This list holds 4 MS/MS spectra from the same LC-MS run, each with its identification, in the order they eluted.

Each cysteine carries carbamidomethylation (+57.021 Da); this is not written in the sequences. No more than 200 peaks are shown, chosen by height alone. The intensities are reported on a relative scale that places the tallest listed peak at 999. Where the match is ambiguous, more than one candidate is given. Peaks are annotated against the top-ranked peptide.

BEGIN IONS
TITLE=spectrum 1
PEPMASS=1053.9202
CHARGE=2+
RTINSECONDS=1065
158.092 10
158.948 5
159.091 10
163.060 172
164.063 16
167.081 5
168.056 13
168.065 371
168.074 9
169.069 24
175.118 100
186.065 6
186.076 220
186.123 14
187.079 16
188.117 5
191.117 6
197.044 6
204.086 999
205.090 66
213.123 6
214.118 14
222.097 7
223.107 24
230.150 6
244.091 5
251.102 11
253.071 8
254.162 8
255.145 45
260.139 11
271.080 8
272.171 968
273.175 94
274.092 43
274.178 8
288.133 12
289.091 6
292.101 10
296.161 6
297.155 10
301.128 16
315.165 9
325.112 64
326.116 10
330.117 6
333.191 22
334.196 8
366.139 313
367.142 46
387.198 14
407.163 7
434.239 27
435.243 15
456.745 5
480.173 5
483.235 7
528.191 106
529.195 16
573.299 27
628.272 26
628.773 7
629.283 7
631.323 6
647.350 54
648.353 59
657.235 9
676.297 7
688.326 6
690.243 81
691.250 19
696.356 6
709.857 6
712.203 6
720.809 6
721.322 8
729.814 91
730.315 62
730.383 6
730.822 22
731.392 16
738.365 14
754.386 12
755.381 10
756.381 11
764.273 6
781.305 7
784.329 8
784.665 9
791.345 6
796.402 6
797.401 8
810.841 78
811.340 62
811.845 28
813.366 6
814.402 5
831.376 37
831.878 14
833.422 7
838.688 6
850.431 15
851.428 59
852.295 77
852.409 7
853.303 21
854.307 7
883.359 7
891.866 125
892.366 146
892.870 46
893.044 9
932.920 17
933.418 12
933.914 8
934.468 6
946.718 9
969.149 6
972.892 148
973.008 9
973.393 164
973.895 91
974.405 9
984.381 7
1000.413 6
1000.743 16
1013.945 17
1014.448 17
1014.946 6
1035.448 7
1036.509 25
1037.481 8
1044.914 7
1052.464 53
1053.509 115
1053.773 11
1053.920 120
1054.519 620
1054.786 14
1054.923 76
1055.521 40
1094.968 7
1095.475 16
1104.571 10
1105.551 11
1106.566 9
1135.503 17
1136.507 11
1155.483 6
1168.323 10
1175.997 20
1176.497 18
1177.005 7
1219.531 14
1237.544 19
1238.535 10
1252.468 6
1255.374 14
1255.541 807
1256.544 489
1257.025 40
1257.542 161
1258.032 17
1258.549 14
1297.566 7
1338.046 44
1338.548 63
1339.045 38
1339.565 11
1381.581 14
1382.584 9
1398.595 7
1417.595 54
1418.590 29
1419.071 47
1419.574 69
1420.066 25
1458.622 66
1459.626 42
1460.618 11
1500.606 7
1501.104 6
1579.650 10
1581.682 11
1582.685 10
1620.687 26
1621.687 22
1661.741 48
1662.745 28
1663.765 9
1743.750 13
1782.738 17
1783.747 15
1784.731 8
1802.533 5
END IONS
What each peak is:
ion	m/z
y1	175.12
y2	272.17
y3	387.20
y5	573.30
b2	251.10
y1-NH3	158.09
y2-H2O	254.16
y2-NH3	255.15
a2	223.11
HexNAc-2H2O	168.07
HexNAc-H2O	186.08
HexNAc	204.09
HexHexNAc	366.14
Hex2HexNAc	528.19
Y1++	628.27
Y2++	729.81
Y3++	810.84
Y4++	891.87
Y5++	972.89
Y1	1255.54
Y2	1458.62
Y3	1620.69
Y4	1782.74
parent++	1053.92
internal YNDS	480.17
HexNAc-2H2O iso1	169.07
HexNAc-H2O iso1	187.08
HexNAc iso1	205.09
y2 iso1	273.18
y2 iso2	274.18
HexHexNAc iso1	367.14
Hex2HexNAc iso1	529.20
Y1++ iso1	628.77
Y2++ iso1	730.32
Y2++ iso2	730.82
Y3++ iso1	811.34
Y3++ iso2	811.85
Y4++ iso1	892.37
Y4++ iso2	892.87
Y5++ iso1	973.39
Y5++ iso2	973.90
Y1 iso1	1256.54
Y1 iso2	1257.54
Y1 iso3	1258.55
Y2 iso1	1459.63
Y2 iso2	1460.62
Y3 iso1	1621.69
Y4 iso1	1783.75
Proposed peptide: SYNDSVDPR with an N-glycan of about 1054 Da, composition not settled - 0.90

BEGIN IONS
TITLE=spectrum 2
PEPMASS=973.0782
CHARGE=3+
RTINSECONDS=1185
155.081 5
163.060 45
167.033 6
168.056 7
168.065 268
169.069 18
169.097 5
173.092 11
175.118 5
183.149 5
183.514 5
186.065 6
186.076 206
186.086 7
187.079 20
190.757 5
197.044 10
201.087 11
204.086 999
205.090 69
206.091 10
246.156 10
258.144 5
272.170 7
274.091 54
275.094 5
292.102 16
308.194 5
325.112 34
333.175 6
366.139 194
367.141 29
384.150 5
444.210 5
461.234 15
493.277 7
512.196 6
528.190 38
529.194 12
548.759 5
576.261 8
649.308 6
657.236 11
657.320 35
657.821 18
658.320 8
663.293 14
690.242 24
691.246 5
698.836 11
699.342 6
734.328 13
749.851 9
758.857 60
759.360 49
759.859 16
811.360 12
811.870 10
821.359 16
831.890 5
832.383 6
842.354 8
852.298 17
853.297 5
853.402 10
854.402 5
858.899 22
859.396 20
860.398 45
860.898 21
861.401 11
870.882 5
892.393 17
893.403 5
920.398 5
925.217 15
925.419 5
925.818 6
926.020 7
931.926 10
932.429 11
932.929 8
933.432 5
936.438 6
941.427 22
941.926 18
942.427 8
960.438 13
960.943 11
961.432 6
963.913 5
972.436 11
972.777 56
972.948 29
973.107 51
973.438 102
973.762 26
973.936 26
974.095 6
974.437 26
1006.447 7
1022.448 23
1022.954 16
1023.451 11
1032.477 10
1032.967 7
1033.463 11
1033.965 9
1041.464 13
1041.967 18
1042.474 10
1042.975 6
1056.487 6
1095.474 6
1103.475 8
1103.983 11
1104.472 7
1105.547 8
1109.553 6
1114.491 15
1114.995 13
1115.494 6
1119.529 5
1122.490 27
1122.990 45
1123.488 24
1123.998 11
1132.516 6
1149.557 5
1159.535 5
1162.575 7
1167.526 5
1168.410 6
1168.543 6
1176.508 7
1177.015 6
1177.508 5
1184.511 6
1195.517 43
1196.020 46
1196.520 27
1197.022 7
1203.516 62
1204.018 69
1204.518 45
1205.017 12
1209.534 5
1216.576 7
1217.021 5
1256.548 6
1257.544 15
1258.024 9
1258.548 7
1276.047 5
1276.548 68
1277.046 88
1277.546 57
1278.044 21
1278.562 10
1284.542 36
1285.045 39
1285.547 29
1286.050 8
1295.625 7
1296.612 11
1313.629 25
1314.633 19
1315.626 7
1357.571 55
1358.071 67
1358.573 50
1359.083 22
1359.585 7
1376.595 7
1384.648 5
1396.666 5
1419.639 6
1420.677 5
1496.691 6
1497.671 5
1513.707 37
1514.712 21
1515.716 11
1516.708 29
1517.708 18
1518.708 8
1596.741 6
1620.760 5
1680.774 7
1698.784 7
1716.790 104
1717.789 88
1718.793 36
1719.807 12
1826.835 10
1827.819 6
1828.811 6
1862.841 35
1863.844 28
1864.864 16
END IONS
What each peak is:
ion	m/z
y4	461.23
y6	663.29
y7	734.33
y8	821.36
y9	892.39
y13	1313.63
y13++	657.32
b2	201.09
y2-H2O	258.14
y13-NH3	1296.61
a2	173.09
HexNAc-2H2O	168.07
HexNAc-H2O	186.08
HexNAc	204.09
HexHexNAc	366.14
Hex2HexNAc	528.19
Y1++	858.90
Y2++	960.44
Y2+Fuc++	1033.46
Y3++	1041.46
Y4++	1122.49
Y5++	1203.52
Y0	1513.71
Y1	1716.79
Y1+Fuc	1862.84
internal NA	186.09
internal PPL	308.19
internal PPLNA	493.28
HexNAc-2H2O iso1	169.07
HexNAc-H2O iso1	187.08
HexNAc iso1	205.09
HexNAc iso2	206.09
HexHexNAc iso1	367.14
Hex2HexNAc iso1	529.19
y13++ iso1	657.82
y13++ iso2	658.32
Y1++ iso1	859.40
y9 iso1	893.40
Y2++ iso1	960.94
Y2+Fuc++ iso1	1033.97
Y3++ iso1	1041.97
Y3++ iso2	1042.47
Y3++ iso3	1042.98
Y4++ iso1	1122.99
Y4++ iso2	1123.49
Y4++ iso3	1124.00
Y5++ iso1	1204.02
Y5++ iso2	1204.52
Y5++ iso3	1205.02
y13 iso1	1314.63
y13 iso2	1315.63
Y0 iso1	1514.71
Y0 iso2	1515.72
Y1 iso1	1717.79
Y1 iso2	1718.79
Y1 iso3	1719.81
Y1+Fuc iso1	1863.84
Proposed peptide: AEPPLNASASDQGEK, glycosylated (about 1404 Da of glycan, composition uncertain) - 0.90

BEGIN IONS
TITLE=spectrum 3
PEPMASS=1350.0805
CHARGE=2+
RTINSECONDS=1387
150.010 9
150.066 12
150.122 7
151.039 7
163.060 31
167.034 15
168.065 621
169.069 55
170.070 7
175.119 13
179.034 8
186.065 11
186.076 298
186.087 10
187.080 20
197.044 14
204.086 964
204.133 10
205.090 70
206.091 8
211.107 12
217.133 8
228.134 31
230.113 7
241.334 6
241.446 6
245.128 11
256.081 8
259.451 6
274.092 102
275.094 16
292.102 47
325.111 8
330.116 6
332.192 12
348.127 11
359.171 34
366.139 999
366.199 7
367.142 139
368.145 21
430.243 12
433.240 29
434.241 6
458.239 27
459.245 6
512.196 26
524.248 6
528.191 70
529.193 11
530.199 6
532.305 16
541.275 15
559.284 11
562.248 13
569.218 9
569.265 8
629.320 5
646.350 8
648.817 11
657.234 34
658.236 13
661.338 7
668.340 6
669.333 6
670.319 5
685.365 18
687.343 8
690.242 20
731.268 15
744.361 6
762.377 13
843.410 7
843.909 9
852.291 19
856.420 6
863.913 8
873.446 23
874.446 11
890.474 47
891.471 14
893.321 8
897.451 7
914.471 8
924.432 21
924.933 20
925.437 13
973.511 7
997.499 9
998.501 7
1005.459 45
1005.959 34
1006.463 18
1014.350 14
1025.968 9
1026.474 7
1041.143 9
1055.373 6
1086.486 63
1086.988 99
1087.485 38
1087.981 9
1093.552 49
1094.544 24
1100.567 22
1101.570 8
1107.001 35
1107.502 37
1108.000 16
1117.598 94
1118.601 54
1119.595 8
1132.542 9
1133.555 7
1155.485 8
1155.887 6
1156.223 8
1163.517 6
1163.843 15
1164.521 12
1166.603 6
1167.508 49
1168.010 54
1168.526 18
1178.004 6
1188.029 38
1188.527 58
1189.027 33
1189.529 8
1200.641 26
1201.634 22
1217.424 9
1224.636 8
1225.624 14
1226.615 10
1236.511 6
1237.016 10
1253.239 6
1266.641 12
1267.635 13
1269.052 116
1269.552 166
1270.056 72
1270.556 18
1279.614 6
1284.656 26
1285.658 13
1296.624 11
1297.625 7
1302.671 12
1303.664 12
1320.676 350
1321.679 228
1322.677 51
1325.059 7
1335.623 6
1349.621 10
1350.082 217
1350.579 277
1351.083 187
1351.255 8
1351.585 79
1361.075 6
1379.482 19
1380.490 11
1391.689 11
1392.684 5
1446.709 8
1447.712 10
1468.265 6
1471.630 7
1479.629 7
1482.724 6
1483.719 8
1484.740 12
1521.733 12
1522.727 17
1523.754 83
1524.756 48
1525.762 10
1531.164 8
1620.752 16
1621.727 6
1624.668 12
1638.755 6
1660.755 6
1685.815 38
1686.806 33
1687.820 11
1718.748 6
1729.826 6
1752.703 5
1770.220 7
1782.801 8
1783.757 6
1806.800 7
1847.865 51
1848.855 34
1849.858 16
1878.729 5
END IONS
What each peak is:
ion	m/z
y3	332.19
y4	433.24
y5	532.31
y8	890.47
b2	228.13
b6	685.37
y8-NH3	873.45
b2-NH3	211.11
HexNAc-2H2O	168.07
HexNAc-H2O	186.08
HexNAc	204.09
HexHexNAc	366.14
Hex2HexNAc	528.19
Y2++	762.38
Y4++	924.43
Y5++	1005.46
Y0	1117.60
Y1	1320.68
Y2	1523.75
Y3	1685.82
Y4	1847.87
parent++	1350.08
internal QG	186.09
internal PF-CO	217.13
internal TQ	230.11
internal PF	245.13
internal PFN	359.17
internal PFNV	458.24
internal PFNVT	559.28
internal PFNVTQ	687.34
HexNAc-2H2O iso1	169.07
HexNAc-2H2O iso2	170.07
HexNAc-H2O iso1	187.08
HexNAc iso1	205.09
HexNAc iso2	206.09
HexHexNAc iso1	367.14
HexHexNAc iso2	368.15
y4 iso1	434.24
internal PFNV iso1	459.25
Hex2HexNAc iso1	529.19
Hex2HexNAc iso2	530.20
y8-NH3 iso1	874.45
y8 iso1	891.47
Y4++ iso1	924.93
Y4++ iso2	925.44
Y5++ iso1	1005.96
Y5++ iso2	1006.46
Y0 iso1	1118.60
Y0 iso2	1119.60
Y1 iso1	1321.68
Y1 iso2	1322.68
parent++ iso1	1350.58
parent++ iso2	1351.08
parent++ iso3	1351.59
Y2 iso1	1524.76
Y2 iso2	1525.76
Y3 iso1	1686.81
Y3 iso2	1687.82
Y4 iso1	1848.86
Y4 iso2	1849.86
Proposed peptide: VQPFNVTQGK with an N-glycan of about 1582 Da, composition not settled - 0.90

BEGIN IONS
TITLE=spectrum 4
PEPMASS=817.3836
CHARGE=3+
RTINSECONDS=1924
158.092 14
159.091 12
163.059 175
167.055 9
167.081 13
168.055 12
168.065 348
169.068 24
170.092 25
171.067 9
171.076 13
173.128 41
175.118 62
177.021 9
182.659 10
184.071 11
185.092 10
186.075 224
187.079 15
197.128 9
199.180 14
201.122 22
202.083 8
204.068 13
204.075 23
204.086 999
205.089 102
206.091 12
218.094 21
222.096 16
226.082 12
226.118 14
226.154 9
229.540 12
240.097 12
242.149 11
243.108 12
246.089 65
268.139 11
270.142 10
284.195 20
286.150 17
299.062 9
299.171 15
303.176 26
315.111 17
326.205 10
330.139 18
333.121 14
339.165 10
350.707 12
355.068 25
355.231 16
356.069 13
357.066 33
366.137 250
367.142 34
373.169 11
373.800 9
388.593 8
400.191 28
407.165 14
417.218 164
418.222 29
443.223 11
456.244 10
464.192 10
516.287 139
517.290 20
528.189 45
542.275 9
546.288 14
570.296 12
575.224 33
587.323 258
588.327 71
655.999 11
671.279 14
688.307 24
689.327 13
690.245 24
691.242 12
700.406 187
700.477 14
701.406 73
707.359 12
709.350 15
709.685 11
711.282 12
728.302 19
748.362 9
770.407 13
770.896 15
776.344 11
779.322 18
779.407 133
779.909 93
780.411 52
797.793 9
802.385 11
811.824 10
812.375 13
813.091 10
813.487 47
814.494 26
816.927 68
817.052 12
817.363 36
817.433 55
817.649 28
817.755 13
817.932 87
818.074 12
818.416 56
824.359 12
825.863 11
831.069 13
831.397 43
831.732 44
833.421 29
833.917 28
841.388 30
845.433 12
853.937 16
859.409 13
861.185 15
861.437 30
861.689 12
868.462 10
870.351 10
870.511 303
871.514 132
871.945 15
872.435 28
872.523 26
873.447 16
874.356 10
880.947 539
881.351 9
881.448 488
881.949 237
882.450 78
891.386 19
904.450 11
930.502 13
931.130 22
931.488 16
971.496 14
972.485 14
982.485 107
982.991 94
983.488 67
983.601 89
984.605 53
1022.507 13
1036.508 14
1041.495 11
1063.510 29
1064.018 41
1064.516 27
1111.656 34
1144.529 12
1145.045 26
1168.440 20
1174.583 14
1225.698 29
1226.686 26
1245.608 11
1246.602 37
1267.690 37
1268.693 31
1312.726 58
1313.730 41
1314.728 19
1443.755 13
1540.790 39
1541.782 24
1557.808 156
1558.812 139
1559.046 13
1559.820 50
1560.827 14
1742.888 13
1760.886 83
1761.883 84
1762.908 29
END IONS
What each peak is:
ion	m/z
y1	175.12
y2	303.18
y3	417.22
y4	516.29
y5	587.32
y6	700.41
y6++	350.71
y7	813.49
y8	870.51
y9	983.60
y10	1111.66
y11	1225.70
y12	1312.73
y13	1443.76
b2	246.09
b3	333.12
b5	575.22
b6	688.31
b9	971.50
y1-NH3	158.09
y2-NH3	286.15
y3-NH3	400.19
y5-NH3	570.30
b3-H2O	315.11
b6-NH3	671.28
b7-NH3	728.30
b8-NH3	841.39
a2	218.09
HexNAc-2H2O	168.07
HexNAc-H2O	186.08
HexNAc	204.09
HexHexNAc	366.14
Hex2HexNAc	528.19
Y3+++	709.35
Y0++	779.41
Y1++	880.95
Y2++	982.49
Y3++	1063.51
Y4++	1144.53
Y0	1557.81
Y1	1760.89
internal SN-H2O	184.07
internal SN	202.08
internal QL	242.15
internal NQ	243.11
internal LGL	284.20
internal QLG	299.17
internal SNQ	330.14
internal GLLA	355.23
internal SNQL	443.22
HexNAc-2H2O iso1	169.07
HexNAc-H2O iso1	187.08
HexNAc iso1	205.09
HexNAc iso2	206.09
HexHexNAc iso1	367.14
y3 iso1	418.22
y4 iso1	517.29
y5 iso1	588.33
y6 iso1	701.41
Y3+++ iso1	709.69
Y0++ iso1	779.91
Y0++ iso2	780.41
y7 iso1	814.49
y8 iso1	871.51
y8 iso2	872.52
Y1++ iso1	881.45
Y1++ iso2	881.95
Y1++ iso3	882.45
Y2++ iso1	982.99
Y2++ iso2	983.49
y9 iso1	984.61
Y3++ iso1	1064.02
Y3++ iso2	1064.52
y12 iso1	1313.73
y12 iso2	1314.73
Y0 iso1	1558.81
Y0 iso2	1559.82
Y0 iso3	1560.83
Y1 iso1	1761.88
Proposed peptide: N[Glycan:HexNAc2Hex3]MSNQLGLLAVNQR - 0.90
PTMs: an N-glycan of composition HexNAc2Hex3 on N1
Precursor error: +1.0 ppm
Share of listed intensity explained: 77%

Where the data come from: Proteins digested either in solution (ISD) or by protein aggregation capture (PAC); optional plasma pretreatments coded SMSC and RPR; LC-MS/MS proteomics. Peptides were generated by digestion with trypsin. Which fragmentation method? HCD.